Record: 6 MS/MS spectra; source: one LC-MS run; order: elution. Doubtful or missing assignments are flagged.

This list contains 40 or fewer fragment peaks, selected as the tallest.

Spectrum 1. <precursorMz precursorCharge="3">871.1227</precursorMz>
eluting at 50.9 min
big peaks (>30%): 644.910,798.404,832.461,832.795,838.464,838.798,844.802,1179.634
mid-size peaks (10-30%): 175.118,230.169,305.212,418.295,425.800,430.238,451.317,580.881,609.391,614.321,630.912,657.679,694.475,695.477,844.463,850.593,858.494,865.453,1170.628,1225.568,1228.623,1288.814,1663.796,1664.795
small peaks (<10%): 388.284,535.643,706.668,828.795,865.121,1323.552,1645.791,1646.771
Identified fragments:
y1 175.118
tag ion 305.212
b1 418.295
b2 2+ 425.800
y4 430.238
b6 2+ 580.881
b7 2+ 609.391
y6 614.321
b8 2+ 644.910
y8 798.404
precursor-H3PO4 3+ 838.464
precursor-H3PO4 3+ 13C 838.798
b2 850.593
b13-H3PO4 2+ 858.494
precursor-H2O 3+ 865.121
precursor-NH3 3+ 865.453
y13-H3PO4 1225.568
b8 1288.814
y13 1323.552
y19-H3PO4 1663.796
y19-H3PO4 13C 1664.795
Rank 1: (+304.21)-LK(+304.21)PGGVGAPSSSS(+79.97)PSPSPSAR, more likely than not, 70%; alternatively (+304.21)-LK(+304.21)PGGVGAPSSS(+79.97)SPSPSPSAR, less likely, 10%; alternatively (+304.21)-LK(+304.21)PGGVGAPSS(+79.97)SSPSPSPSAR, less likely, 5%
Precursor neutral mass: 2610.346 Da

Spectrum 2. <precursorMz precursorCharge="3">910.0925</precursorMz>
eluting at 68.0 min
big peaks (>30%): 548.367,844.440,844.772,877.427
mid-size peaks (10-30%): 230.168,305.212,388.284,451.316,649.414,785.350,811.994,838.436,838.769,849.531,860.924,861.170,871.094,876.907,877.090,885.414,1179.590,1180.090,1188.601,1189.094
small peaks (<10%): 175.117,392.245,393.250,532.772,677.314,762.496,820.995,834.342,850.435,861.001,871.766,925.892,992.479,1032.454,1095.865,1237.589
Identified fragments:
tag ion 305.212
b1 392.245
y1 451.316
y2 548.367
y3 649.414
y4 762.496
b12-H3PO4 2+ 834.342
y5 849.531
precursor-H3PO4 3+ 877.090
precursor-H3PO4 3+ 13C 877.427
Rank 1: (+304.21)-SYSRQSS(+79.97)SS(+79.97)DTDLSLTPK(+304.21) as its M+1 isotope, less likely, 5%; alternatively (+304.21)-SYSRQSSS(+79.97)S(+79.97)DTDLSLTPK(+304.21) as its M+1 isotope, less likely, 5%; alternatively (+304.21)-SYSRQSS(+79.97)S(+79.97)SDTDLSLTPK(+304.21) as its M+1 isotope, less likely, 5%; alternatively (+304.21)-SYS(+79.97)RQSSSS(+79.97)DTDLSLTPK(+304.21) as its M+1 isotope, less likely, 5%
Precursor neutral mass: 2727.256 Da (M+1 peak)

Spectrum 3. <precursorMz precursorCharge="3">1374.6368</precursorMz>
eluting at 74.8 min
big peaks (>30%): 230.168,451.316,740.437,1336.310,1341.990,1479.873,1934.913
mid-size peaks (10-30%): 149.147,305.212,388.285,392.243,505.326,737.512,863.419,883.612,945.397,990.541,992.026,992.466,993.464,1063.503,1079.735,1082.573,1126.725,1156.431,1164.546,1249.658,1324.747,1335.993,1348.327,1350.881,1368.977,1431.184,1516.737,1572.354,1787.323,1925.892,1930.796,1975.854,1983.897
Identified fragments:
tag ion 305.212
b1 392.243
y1 451.316
b2 505.326
y7 2+ 740.437
b5-H3PO4 863.419
y2 883.612
y11 2+ 990.541
b6-H3PO4 992.466
b6-H3PO4 13C 993.464
b7-H3PO4 1063.503
b8-H3PO4 1164.546
y7 1479.873
b15-H3PO4 1930.796
Rank 1: (+304.21)-SIS(+79.97)C(+57.02)EEATC(+57.02)SDTSESILEEEPQENQK(+304.21)K(+304.21) as its M+1 isotope, highly likely, 90%
Modified residues: a TMTpro tag on the N-terminus, phosphorylation on S3, carbamidomethylation on C4, carbamidomethylation on C9, a TMTpro tag on K26 and a TMTpro tag on K27 | Explained intensity: 36% | Precursor neutral mass: 4120.889 Da (M+1 peak)

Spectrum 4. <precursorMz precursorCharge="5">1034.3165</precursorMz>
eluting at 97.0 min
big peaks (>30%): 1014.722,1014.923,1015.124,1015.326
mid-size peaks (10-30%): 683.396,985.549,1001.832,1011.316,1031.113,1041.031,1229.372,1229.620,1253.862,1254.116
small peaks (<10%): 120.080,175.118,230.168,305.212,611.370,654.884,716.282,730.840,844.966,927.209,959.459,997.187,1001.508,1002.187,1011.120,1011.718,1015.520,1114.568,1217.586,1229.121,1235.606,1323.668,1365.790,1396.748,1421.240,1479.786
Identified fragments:
F immonium 120.080
y1 175.118
tag ion 305.212
b5 2+ 611.370
b6 2+ 654.884
b7 2+ 683.396
y12 2+ 730.840
b10 2+ 844.966
y8 959.459
b13 2+ 1041.031
b14 2+ 1114.568
b7 1365.790
y22-H3PO4 2+ 1421.240
Rank 1: (+304.21)-IK(+304.21)QENSGPPENYDFPVVIVK(+304.21)QES(+79.97)DEESRPQNANYPR as its M+1 isotope, more likely than not, 65%; alternatively (+304.21)-IK(+304.21)QENSGPPENYDFPVVIVK(+304.21)Q(+0.98)ES(+79.97)DEESRPQNANYPR, less likely, 15%; alternatively (+304.21)-IK(+304.21)QENSGPPENYDFPVVIVK(+304.21)QESDEES(+79.97)RPQNANYPR as its M+1 isotope, less likely, 5%
Precursor neutral mass: 5166.546 Da (M+1 peak)

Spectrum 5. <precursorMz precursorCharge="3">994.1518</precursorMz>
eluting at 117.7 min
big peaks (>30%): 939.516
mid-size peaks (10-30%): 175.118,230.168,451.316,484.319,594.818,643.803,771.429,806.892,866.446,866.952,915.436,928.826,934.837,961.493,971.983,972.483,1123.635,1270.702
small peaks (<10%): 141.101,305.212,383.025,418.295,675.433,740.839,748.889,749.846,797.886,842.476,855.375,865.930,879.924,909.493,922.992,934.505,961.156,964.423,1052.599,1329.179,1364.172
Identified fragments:
y1 175.118
tag ion 305.212
y4 484.319
b9-H3PO4 2+ 594.818
b9 2+ 643.803
b11-H3PO4 2+ 749.846
y7 771.429
b12 2+ 855.375
b13-H3PO4 2+ 879.924
b14-H3PO4 2+ 915.436
y9 939.516
precursor-H3PO4 3+ 961.156
precursor-H3PO4 3+ 13C 961.493
b14 2+ 964.423
b15-H3PO4 2+ 971.983
b15-H3PO4 2+ 13C 972.483
y10 1052.599
y11 1123.635
y12 1270.702
Rank 1: (+304.21)-RRGSSGS(+79.97)VDET(+79.97)LFALPAASEPVIR as its M+1 isotope, less likely, 35%; alternatively (+304.21)-RRGSS(+79.97)GSVDET(+79.97)LFALPAASEPVIR as its M+1 isotope, less likely, 30%; alternatively (+304.21)-RRGS(+79.97)SGSVDET(+79.97)LFALPAASEPVIR as its M+1 isotope, less likely, 25%
Precursor neutral mass: 2979.434 Da (M+1 peak)

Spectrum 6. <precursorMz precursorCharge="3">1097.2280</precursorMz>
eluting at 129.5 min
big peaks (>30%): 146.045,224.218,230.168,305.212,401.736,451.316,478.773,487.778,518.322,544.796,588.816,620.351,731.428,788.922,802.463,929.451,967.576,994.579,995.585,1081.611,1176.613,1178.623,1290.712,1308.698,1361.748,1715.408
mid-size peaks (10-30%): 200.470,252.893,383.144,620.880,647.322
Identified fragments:
tag ion 305.212
y1 451.316
b3 518.322
b6 731.428
b7 802.463
y6 994.579
y6 13C 995.585
y7 1081.611
b11 1176.613
Rank 1: (+304.21)-AAAAAAAATMALAAPSS(+79.97)PTPESPTMLTK(+304.21) as its M+2 isotope, less likely, 35%; alternatively (+304.21)-AAAAAAAATMALAAPSSPT(+79.97)PESPTMLTK(+304.21) as its M+2 isotope, less likely, 10%; alternatively (+304.21)-AAAAAAAATMALAAPS(+79.97)SPTPESPTMLTK(+304.21) as its M+2 isotope, less likely, 10%
Precursor neutral mass: 3288.662 Da (M+2 peak)

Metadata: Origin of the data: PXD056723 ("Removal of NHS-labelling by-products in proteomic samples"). Organisms in this study: Homo sapiens and Bos taurus. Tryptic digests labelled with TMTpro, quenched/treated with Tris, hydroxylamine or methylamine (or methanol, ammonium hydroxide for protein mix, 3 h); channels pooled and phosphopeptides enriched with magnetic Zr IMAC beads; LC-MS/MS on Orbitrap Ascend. Proteolysis: trypsin. The spectra come from Orbitrap Ascend, and fragmentation was by HCD.